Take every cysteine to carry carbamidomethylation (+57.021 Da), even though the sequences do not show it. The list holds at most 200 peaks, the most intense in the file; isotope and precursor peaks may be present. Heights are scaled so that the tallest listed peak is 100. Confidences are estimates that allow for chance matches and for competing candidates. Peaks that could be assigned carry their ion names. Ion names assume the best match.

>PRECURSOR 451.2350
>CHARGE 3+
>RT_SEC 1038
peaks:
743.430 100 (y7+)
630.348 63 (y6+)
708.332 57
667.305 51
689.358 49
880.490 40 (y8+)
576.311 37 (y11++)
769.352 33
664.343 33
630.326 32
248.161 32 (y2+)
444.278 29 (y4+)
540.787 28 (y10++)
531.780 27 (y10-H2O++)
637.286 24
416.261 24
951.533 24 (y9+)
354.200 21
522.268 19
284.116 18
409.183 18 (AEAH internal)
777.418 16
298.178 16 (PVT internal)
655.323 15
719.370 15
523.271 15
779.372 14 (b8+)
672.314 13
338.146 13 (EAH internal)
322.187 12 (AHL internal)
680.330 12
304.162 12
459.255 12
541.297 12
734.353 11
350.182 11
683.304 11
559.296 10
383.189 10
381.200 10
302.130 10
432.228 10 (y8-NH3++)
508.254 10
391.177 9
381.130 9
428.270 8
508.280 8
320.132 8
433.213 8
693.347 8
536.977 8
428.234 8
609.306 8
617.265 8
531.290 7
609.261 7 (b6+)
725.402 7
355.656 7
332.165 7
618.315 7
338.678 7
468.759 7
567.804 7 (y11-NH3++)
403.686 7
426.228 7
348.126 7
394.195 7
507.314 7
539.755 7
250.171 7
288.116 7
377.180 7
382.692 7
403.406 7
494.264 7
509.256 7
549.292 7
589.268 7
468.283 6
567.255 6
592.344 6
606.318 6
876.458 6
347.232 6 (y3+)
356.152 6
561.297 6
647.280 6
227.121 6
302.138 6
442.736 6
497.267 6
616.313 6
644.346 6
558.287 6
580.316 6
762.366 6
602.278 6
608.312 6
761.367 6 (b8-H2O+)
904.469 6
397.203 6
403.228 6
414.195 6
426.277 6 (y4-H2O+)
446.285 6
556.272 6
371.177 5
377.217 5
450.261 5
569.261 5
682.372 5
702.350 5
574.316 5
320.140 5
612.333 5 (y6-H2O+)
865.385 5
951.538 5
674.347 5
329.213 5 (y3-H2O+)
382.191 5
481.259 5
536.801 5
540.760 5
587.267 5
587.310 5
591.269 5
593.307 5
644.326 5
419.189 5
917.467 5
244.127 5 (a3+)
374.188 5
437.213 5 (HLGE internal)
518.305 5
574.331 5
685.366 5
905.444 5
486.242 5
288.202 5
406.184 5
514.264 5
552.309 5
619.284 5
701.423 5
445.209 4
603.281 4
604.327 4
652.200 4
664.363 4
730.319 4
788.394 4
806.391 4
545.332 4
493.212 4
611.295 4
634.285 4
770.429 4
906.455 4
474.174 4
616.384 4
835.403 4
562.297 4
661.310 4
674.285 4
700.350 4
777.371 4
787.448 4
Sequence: EAAEAHLGEPVTK
Certainty: 99%
Mods: none
Formula: C58H94N16O21
Theoretical neutral mass: 1350.6779 Da
Precursor error: +3.9 ppm
Explained intensity: 30%
From protein: Chaperone protein DnaK (dnaK, P20442)
Measured neutral mass: 1350.683 Da
Order not shown by the fragments: E1-A2, T12-K13

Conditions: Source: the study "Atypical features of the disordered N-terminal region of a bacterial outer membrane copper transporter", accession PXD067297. Sampled organism(s): Caulobacter vibrioides NA1000. Proteins were cut into peptides with trypsin. Instrument: timsTOF Pro.